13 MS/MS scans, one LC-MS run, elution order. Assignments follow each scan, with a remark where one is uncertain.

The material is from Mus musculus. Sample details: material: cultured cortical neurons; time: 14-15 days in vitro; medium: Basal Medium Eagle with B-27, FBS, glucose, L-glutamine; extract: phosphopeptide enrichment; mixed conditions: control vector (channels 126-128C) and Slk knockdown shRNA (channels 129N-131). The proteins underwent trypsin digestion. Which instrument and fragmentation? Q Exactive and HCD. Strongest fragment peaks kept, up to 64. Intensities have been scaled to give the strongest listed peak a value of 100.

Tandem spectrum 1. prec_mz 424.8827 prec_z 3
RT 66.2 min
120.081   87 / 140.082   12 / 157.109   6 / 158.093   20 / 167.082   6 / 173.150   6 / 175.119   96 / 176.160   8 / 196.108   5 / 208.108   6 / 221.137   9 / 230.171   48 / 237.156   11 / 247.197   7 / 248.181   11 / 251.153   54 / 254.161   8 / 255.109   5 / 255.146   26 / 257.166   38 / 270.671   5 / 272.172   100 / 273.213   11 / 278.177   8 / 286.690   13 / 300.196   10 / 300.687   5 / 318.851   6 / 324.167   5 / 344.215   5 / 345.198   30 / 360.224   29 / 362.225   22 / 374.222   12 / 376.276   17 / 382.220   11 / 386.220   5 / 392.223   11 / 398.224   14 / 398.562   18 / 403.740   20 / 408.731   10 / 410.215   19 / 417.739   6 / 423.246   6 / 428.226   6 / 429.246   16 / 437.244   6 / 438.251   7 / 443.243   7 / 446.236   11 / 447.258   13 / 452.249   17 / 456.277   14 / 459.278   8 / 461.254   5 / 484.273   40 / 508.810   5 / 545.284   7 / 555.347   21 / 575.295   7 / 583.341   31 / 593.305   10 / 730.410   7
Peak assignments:
mz,ion
175.119,y1 +R
272.172,y2 +P
345.198,b1 +(+229.16)-D
251.153,b2++ +R
300.687,b3++ +V
374.222,b4++ +F
417.739,b5++ +S
157.109,y1-H2O
158.093,y1-NH3
254.161,y2-H2O
255.146,y2-NH3
428.226,y4-H3PO4
575.295,y5-H3PO4
484.273,b2-NH3
583.341,b3-NH3
730.410,b4-NH3
408.731,b5-H2O++
452.249,b6-H3PO4++
392.223,parent-H3PO4+++
120.081,immonium F
230.171,whole tag
Candidate peptides:
1) (+229.16)-DRVFSS(+79.97)PR (prob. 95%)

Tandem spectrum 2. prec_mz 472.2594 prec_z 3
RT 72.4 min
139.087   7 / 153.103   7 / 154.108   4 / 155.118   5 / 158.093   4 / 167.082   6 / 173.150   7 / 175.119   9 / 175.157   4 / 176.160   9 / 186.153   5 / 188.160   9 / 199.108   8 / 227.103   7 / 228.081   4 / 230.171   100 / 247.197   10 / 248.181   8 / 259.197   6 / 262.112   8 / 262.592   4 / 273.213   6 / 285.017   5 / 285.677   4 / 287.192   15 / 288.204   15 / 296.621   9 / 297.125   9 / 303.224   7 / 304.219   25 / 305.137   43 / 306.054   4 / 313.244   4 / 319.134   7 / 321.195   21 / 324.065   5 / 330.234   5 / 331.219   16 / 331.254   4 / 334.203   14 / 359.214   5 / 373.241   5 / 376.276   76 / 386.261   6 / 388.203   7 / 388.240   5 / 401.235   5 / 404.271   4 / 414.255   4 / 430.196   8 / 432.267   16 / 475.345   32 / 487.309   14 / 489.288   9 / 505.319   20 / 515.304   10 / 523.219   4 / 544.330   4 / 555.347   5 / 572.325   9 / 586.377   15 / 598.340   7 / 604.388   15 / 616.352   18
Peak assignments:
mz,ion
376.276,y1 +K(+229.16)
475.345,y2 +V
604.388,y3 +E
331.219,b1 +(+229.16)-T
432.267,b2 +T
586.377,y3-H2O
414.255,b2-H2O
515.304,b3-H2O
616.352,b4-H3PO4
303.224,a1
404.271,a2
505.319,a3
230.171,whole tag
Candidate peptides:
1) (+229.16)-TTTT(+79.97)PEVK(+229.16) (prob. 70%)
2) (+229.16)-TTT(+79.97)TPEVK(+229.16) (prob. 25%)
The peaks do not settle the modification site.

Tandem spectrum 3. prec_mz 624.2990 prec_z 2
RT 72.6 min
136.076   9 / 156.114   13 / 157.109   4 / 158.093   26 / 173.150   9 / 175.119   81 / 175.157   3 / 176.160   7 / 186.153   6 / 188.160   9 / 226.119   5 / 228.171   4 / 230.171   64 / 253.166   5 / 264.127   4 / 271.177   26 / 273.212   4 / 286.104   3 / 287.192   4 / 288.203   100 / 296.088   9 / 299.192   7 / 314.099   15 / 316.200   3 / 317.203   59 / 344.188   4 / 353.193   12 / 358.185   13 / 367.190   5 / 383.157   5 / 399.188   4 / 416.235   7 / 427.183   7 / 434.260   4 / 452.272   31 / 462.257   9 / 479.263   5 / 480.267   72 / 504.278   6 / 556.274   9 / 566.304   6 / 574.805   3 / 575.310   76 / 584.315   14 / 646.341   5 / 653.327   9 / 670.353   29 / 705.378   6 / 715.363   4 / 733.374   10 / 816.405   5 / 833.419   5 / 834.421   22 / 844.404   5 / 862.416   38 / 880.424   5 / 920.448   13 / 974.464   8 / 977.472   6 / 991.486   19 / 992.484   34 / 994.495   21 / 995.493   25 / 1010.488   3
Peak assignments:
mz,ion
175.119,y1 +R
288.203,y2 +L
504.278,y4 +SE
317.203,b1 +(+229.16)-S
480.267,b2 +Y
157.109,y1-H2O
158.093,y1-NH3
271.177,y2-NH3
670.353,y6-H3PO4
833.419,y7-H3PO4
462.257,b2-H2O
646.341,b4-H3PO4
733.374,b5-H3PO4
862.416,b6-H3PO4
452.272,a2
575.310,parent-H3PO4++
136.076,immonium Y
230.171,whole tag
Candidate peptides:
1) (+229.16)-SYPS(+79.97)SELR (prob. 95%)

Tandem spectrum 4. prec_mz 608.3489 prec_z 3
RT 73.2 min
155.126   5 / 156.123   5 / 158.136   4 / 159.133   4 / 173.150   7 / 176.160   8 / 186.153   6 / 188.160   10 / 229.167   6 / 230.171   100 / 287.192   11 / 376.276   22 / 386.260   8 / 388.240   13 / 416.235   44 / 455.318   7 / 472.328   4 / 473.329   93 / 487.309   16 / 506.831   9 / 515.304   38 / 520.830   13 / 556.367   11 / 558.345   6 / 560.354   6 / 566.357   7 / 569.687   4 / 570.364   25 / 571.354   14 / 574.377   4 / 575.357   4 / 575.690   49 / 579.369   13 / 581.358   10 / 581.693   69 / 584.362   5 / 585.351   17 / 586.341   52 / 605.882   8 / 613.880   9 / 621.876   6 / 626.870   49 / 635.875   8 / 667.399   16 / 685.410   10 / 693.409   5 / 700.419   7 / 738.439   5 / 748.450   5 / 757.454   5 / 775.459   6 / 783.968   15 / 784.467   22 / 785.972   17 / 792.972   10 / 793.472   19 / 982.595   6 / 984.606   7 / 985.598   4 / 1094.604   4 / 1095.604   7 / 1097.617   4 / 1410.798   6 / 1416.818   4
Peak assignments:
mz,ion
376.276,y1 +K(+229.16)
473.329,y2 +P
287.192,b1 +(+229.16)-G
416.235,b2 +E
515.304,b3 +V
586.341,b4 +A
520.830,b6++ +PK(+229.16)
585.351,b7++ +E
455.318,y2-H2O
556.367,y3-H3PO4
685.410,y4-H3PO4
570.364,y6-H3PO4++
605.882,y7-H3PO4++
626.870,b8-H3PO4++
388.240,a2
487.309,a3
558.345,a4
575.690,parent-H3PO4+++
584.362,internal-PK(+229.16)E
230.171,whole tag
Candidate peptides:
1) (+229.16)-GEVAPK(+229.16)ET(+79.97)PK(+229.16) (prob. 99%)

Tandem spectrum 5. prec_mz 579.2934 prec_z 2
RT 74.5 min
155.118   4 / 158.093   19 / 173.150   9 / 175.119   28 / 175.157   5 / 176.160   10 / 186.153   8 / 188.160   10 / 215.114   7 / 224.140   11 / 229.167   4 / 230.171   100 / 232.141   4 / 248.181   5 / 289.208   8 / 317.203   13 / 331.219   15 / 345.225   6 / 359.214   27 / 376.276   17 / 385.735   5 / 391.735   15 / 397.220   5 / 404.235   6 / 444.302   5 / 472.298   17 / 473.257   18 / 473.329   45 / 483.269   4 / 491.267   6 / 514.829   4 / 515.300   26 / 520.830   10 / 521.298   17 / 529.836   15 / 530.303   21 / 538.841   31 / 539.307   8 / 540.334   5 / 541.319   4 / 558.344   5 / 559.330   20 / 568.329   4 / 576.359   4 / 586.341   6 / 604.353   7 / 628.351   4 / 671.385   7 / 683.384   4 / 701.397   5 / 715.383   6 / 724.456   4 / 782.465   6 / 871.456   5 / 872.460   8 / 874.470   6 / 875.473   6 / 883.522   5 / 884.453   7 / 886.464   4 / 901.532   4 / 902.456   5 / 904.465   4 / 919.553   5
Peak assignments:
mz,ion
175.119,y1 +R
232.141,y2 +G
345.225,y3 +L
359.214,b1 +(+229.16)-E
472.298,b2 +I
559.330,b3 +S
158.093,y1-NH3
215.114,y2-NH3
701.397,y7-H3PO4
541.319,b3-H2O
628.351,b4-H3PO4
715.383,b5-H3PO4
331.219,a1
444.302,a2
530.303,parent-H3PO4++
230.171,whole tag
Candidate peptides:
1) (+229.16)-EISS(+79.97)SLGR (prob. 50%)
2) (+229.16)-EISSS(+79.97)LGR (prob. 40%)
3) (+229.16)-EIS(+79.97)SSLGR (prob. 5%)
The peaks do not settle the modification site.

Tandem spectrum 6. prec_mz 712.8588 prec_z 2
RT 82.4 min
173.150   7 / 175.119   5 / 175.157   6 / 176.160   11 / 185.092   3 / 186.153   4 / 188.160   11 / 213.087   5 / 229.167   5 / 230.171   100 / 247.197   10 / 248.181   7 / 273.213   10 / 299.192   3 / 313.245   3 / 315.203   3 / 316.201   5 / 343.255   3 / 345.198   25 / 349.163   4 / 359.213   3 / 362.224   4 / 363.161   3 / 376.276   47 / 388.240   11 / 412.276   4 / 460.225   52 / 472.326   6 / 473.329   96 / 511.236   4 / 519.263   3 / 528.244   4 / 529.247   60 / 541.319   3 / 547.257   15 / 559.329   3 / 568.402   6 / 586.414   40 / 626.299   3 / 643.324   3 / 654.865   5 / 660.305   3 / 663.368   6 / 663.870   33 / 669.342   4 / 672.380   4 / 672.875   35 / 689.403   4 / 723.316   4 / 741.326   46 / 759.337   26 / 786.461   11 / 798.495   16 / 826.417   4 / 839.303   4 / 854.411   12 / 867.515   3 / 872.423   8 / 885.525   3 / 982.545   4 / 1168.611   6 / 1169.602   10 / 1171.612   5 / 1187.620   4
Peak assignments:
mz,ion
376.276,y1 +K(+229.16)
473.329,y2 +P
586.414,y3 +L
798.495,y5 +PD
345.198,b1 +(+229.16)-D
460.225,b2 +D
839.303,b5 +S(+79.97)PD
568.402,y3-H2O
867.515,y6-H3PO4
982.545,y7-H3PO4
529.247,b3-H3PO4
626.299,b4-H3PO4
741.326,b5-H3PO4
854.411,b6-H3PO4
663.870,parent-H3PO4++
185.092,internal-PD-CO
213.087,internal-PD
230.171,whole tag
Candidate peptides:
1) (+229.16)-DDS(+79.97)PDLPK(+229.16) (prob. 99%)

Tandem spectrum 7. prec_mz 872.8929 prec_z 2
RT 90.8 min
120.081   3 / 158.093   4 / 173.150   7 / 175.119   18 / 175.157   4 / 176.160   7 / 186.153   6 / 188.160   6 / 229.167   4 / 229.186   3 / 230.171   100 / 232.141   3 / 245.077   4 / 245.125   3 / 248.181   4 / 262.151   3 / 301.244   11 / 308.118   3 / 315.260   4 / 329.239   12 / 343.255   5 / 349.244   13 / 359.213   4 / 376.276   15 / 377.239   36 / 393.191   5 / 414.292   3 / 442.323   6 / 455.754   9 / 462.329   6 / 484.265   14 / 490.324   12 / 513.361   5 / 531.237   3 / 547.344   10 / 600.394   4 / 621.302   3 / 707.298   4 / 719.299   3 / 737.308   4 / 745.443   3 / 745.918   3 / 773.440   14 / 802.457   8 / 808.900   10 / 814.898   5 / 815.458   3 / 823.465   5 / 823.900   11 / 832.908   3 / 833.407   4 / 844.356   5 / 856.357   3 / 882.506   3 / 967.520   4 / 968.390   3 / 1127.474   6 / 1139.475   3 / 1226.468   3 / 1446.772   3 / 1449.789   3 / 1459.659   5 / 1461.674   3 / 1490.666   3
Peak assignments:
mz,ion
175.119,y1 +R
262.151,y2 +S
393.191,y3 +M
377.239,b1 +(+229.16)-F
490.324,b2 +L
547.344,b3 +G
773.440,b5 +PE
455.754,b6++ +H
967.520,b7 +G
484.265,b7++
158.093,y1-NH3
245.125,y2-NH3
737.308,y7-H3PO4
349.244,a1
462.329,a2
745.443,a5
823.900,parent-H3PO4++
120.081,immonium F
230.171,whole tag
Candidate peptides:
1) (+229.16)-FLGPEHGMSS(+79.97)MSR (prob. 55%)
2) (+229.16)-FLGPEHGMS(+79.97)SMSR (prob. 45%)
The peaks do not settle the modification site.

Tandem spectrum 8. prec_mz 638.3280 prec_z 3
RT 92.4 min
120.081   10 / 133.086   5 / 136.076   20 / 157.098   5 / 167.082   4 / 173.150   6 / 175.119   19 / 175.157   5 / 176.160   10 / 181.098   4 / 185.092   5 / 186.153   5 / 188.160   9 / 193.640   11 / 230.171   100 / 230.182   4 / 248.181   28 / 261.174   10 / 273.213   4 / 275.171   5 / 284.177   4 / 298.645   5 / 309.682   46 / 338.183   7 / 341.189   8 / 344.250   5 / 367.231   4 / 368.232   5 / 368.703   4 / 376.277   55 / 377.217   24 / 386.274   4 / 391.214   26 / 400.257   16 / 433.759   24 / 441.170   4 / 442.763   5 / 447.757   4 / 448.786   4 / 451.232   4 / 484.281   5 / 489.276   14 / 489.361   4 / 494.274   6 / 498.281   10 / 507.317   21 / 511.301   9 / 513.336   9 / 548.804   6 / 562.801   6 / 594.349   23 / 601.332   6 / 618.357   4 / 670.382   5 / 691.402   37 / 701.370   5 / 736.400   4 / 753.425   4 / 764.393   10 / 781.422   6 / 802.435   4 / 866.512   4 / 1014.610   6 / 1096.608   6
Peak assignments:
mz,ion
376.277,y1 +K(+229.16)
507.317,y2 +M
594.349,y3 +S
691.402,y4 +P
386.274,b1 +(+229.16)-R
193.640,b1++
275.171,b2++ +Y
802.435,y5-H2O
618.357,b3-H3PO4
309.682,b3-H3PO4++
781.422,b4-H3PO4
391.214,b4-H3PO4++
447.757,b5-H3PO4++
498.281,b6-H3PO4++
562.801,b7-H3PO4++
136.076,immonium Y
230.171,whole tag
Candidate peptides:
1) (+229.16)-RYS(+79.97)YLTEPSMK(+229.16) (prob. 99%)

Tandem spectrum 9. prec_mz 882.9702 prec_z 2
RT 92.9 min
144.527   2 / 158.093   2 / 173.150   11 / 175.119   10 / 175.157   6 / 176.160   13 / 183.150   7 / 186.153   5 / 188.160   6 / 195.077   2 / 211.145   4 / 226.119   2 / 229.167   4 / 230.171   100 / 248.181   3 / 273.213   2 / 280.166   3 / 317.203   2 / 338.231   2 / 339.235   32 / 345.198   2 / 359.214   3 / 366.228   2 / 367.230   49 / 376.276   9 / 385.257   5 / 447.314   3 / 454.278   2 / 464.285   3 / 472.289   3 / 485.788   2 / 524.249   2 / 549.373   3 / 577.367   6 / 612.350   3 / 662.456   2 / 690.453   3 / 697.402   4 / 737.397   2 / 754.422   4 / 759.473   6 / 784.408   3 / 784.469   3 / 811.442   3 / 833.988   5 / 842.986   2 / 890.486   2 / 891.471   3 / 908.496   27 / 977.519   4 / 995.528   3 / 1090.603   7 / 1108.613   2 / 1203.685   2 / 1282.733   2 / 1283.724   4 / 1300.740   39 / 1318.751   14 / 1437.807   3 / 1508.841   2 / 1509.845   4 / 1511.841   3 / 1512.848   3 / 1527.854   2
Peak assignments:
mz,ion
175.119,y1 +R
385.257,y3 +PL
472.289,y4 +S
697.402,y6 +PQ
754.422,y7 +G
811.442,y8 +G
908.496,y9 +P
367.230,b1 +(+229.16)-H
464.285,b2 +P
577.367,b3 +L
690.453,b4 +L
158.093,y1-NH3
454.278,y4-H2O
737.397,y7-NH3
890.486,y9-H2O
891.471,y9-NH3
977.519,y10-H3PO4
1090.603,y11-H3PO4
1203.685,y12-H3PO4
1300.740,y13-H3PO4
759.473,b5-H3PO4
485.788,b8-H3PO4++
339.235,a1
549.373,a3
662.456,a4
833.988,parent-H3PO4++
183.150,internal-PL-CO
211.145,internal-PL
226.119,internal-PQ
524.249,internal-PGGPQS
230.171,whole tag
Candidate peptides:
1) (+229.16)-HPLLS(+79.97)PGGPQSPLR (prob. 99%)

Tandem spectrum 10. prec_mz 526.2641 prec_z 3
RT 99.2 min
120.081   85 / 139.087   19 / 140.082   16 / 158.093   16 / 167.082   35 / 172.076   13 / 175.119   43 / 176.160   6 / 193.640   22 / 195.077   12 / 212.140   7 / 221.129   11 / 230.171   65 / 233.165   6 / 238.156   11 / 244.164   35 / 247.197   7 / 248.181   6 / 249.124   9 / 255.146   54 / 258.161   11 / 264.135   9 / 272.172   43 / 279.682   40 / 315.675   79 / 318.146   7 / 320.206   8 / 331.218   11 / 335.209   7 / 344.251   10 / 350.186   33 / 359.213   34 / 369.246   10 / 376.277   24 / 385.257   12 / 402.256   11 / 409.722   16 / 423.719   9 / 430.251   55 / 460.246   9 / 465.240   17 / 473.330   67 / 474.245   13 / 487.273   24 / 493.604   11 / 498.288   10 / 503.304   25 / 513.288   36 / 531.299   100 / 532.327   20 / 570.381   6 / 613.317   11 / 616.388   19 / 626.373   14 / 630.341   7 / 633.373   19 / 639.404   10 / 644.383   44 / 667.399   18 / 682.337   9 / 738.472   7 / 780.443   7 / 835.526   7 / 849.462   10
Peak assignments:
mz,ion
175.119,y1 +R
272.172,y2 +P
385.257,y3 +I
532.327,y4 +F
633.373,y5 +T
780.443,y6 +F
193.640,b1++ +(+229.16)-R
258.161,b2++ +E
630.341,b3 +D
315.675,b3++
158.093,y1-NH3
255.146,y2-NH3
849.462,y7-H3PO4
498.288,b2-NH3
613.317,b3-NH3
350.186,b4-H3PO4++
423.719,b5-H3PO4++
474.245,b6-H3PO4++
493.604,parent-H3PO4+++
120.081,immonium F
230.171,whole tag
Candidate peptides:
1) (+229.16)-REDS(+79.97)FTFIPR (prob. 99%)

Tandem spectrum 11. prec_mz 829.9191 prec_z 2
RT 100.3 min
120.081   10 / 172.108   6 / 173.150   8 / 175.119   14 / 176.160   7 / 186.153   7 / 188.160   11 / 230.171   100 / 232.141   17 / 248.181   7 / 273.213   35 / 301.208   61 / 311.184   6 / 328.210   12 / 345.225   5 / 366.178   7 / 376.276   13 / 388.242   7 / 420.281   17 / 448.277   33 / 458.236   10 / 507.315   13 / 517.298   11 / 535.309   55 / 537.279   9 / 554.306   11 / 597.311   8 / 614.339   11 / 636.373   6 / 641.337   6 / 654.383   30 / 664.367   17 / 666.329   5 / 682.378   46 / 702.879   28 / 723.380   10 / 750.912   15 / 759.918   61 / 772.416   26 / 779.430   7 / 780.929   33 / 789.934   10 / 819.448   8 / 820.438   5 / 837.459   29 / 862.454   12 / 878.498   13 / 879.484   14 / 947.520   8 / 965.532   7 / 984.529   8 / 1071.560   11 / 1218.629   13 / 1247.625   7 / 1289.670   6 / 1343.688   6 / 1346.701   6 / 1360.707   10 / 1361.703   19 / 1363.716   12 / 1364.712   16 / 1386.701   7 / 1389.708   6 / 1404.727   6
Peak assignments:
mz,ion
175.119,y1 +R
232.141,y2 +G
388.242,y3 +R
614.339,y5 +PE
301.208,b1 +(+229.16)-A
448.277,b2 +F
535.309,b3 +S
682.378,b4 +F
779.430,b5 +P
878.498,b6 +V
597.311,y5-NH3
879.484,y8-H3PO4
517.298,b3-H2O
664.367,b4-H2O
947.520,b7-H3PO4
273.213,a1
420.281,a2
507.315,a3
654.383,a4
780.929,parent-H3PO4++
120.081,immonium F
230.171,whole tag
Candidate peptides:
1) (+229.16)-AFSFPVS(+79.97)PERGR (prob. 99%)

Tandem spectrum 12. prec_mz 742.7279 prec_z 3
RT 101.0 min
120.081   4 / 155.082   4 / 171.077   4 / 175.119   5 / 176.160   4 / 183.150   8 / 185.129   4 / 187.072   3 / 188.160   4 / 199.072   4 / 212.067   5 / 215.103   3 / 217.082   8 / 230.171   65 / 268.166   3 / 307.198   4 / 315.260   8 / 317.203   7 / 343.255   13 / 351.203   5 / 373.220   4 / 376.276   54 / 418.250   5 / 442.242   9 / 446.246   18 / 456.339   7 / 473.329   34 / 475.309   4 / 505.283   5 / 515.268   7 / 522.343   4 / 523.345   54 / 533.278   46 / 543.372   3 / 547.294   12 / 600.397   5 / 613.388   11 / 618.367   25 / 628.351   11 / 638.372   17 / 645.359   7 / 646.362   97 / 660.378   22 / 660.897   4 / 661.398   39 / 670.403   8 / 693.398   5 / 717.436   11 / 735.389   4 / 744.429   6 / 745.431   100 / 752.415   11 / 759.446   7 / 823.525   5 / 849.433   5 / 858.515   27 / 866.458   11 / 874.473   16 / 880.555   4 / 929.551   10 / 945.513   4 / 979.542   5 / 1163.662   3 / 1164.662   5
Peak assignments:
mz,ion
376.276,y1 +K(+229.16)
523.345,y2 +F
638.372,y3 +D
752.415,y4 +N
866.458,y5 +N
317.203,b1 +(+229.16)-S
446.246,b2 +E
533.278,b3 +S
646.362,b4 +L
745.431,b5 +V
858.515,b6 +L
929.551,b7 +A
735.389,y4-NH3
849.433,y5-NH3
515.268,b3-H2O
628.351,b4-H2O
418.250,a2
505.283,a3
618.367,a4
717.436,a5
185.129,internal-LA
199.072,internal-ES-H2O
217.082,internal-ES
120.081,immonium F
230.171,whole tag
Candidate peptides:
1) (+229.16)-SESLVLATDTNNNDFK(+229.16) (prob. 99%)

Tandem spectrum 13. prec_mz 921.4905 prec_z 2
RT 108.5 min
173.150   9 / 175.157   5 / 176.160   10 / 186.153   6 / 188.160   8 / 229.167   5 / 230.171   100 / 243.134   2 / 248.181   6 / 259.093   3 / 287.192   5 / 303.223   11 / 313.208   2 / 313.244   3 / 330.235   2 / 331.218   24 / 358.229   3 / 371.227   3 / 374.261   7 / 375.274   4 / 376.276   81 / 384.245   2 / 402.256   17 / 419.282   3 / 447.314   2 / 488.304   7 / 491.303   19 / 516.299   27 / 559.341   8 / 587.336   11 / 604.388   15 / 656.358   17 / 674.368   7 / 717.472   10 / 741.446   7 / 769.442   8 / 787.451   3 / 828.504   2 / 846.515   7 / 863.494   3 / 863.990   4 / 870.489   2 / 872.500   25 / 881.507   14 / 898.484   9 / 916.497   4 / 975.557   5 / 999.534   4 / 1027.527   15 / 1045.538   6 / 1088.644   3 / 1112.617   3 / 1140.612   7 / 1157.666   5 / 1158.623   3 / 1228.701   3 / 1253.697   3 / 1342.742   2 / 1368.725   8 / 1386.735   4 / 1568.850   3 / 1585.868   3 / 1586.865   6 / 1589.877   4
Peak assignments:
mz,ion
376.276,y1 +K(+229.16)
491.303,y2 +D
604.388,y3 +I
717.472,y4 +I
846.515,y5 +E
975.557,y6 +E
1088.644,y7 +L
331.218,b1 +(+229.16)-T
402.256,b2 +A
516.299,b3 +N
587.336,b4 +A
828.504,y5-H2O
1157.666,y8-H3PO4
1228.701,y9-H3PO4
1342.742,y10-H3PO4
384.245,b2-H2O
656.358,b5-H3PO4
769.442,b6-H3PO4
898.484,b7-H3PO4
1027.527,b8-H3PO4
1140.612,b9-H3PO4
1253.697,b10-H3PO4
1368.725,b11-H3PO4
303.223,a1
374.261,a2
488.304,a3
559.341,a4
872.500,parent-H3PO4++
243.134,internal-LE
259.093,internal-EE
230.171,whole tag
Candidate peptides:
1) (+229.16)-TANAS(+79.97)LEEIIDK(+229.16) (prob. 99%)